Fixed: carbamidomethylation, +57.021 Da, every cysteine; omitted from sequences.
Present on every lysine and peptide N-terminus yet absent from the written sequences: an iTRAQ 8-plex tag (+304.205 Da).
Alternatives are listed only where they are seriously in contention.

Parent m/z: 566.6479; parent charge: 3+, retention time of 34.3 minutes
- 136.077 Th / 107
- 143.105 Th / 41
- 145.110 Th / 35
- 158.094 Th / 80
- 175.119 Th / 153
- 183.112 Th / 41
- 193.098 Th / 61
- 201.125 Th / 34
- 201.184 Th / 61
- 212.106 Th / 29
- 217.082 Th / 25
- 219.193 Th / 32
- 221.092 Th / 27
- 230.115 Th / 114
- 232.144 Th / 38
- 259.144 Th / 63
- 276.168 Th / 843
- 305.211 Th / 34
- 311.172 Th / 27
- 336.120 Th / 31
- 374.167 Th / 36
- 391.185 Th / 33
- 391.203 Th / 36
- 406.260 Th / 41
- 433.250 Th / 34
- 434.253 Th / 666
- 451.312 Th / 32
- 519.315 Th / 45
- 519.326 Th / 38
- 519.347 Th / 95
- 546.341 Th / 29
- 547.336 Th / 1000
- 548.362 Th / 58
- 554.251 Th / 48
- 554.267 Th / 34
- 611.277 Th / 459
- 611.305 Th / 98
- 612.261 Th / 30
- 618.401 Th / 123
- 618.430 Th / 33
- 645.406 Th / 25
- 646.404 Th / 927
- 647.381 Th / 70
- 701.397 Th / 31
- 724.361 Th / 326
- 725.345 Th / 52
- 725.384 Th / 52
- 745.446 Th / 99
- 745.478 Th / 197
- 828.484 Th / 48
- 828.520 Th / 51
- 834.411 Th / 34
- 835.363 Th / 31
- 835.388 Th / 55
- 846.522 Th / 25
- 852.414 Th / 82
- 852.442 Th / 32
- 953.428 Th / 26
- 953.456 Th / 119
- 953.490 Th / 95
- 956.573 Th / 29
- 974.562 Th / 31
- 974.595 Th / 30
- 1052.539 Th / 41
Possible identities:
#1 ELVVTQLGYDTR: 99%
Modified residues: only the fixed ones
Elemental formula: C68[13C]7H124N19[15N]O24
Share of listed intensity explained: 82%
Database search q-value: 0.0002
Protein's organism: Felis catus
Order taken from the database: Y9-D10
Identified fragments:
136.077 Y immonium
158.094 y1-NH3
175.119 y1
183.112 internal VT-H2O
193.098 internal GY-CO
201.125 internal VT
217.082 internal DT
221.092 internal GY
230.115 internal TQ
259.144 y2-NH3
276.168 y2
305.211 tag ion
336.120 internal GYD
374.167 y3-NH3
406.260 a1
434.253 b1
519.347 a2
547.336 b2
554.251 y4
611.277 y5
618.401 a3
646.404 b3
724.361 y6
745.478 b4
828.520 b5-H2O
834.411 y7-H2O
835.388 y7-NH3
846.522 b5
852.414 y7
953.456 y8
956.573 b6-H2O
974.595 b6
1052.539 y9

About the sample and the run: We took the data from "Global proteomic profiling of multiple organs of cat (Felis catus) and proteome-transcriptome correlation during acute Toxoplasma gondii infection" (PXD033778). The sample under study is from Felis catus. Conditions of this sample: time: 7 days post-infection. Proteolysis was carried out with trypsin. Instrument = TripleTOF 5600.